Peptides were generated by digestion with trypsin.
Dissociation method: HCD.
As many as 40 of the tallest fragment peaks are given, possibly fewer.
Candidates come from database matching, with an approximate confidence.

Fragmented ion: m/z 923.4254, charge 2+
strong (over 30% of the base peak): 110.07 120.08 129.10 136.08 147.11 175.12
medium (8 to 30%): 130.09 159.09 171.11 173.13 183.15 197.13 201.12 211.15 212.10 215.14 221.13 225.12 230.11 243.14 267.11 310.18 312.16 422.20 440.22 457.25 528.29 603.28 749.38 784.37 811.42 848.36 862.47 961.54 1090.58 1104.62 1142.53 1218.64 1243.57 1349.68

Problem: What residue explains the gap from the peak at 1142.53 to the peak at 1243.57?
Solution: The gap comes to 101.04. The residue that fits is threonine (T), residue mass 101.05.

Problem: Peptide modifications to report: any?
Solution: Yes, list cyclisation to pyroglutamate on the N-terminus.

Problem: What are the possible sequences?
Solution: (pyro)-QVTQYTSDEPWAFYK [0.90]

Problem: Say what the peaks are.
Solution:
y1+ 147.11
y2+ 310.18
y3+ 457.25
y4+ 528.29
y6+ 811.42
y9+ 1142.53
y10+ 1243.57
b3+ 312.16
b4+ 440.22
b5+ 603.28
y1-H2O+ 129.10
y1-NH3+ 130.09
b4-H2O+ 422.20
int VT-CO 173.13
int VT 201.12
int TQ-H2O 212.10
int TQ 230.11
Imm-F 120.08
Imm-Y 136.08
Imm-W 159.09

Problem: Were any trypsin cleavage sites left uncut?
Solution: None were missed.

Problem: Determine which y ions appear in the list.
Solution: y1, y2, y3, y4, y6, y9 and y10.

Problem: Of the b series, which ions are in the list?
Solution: b3, b4 and b5.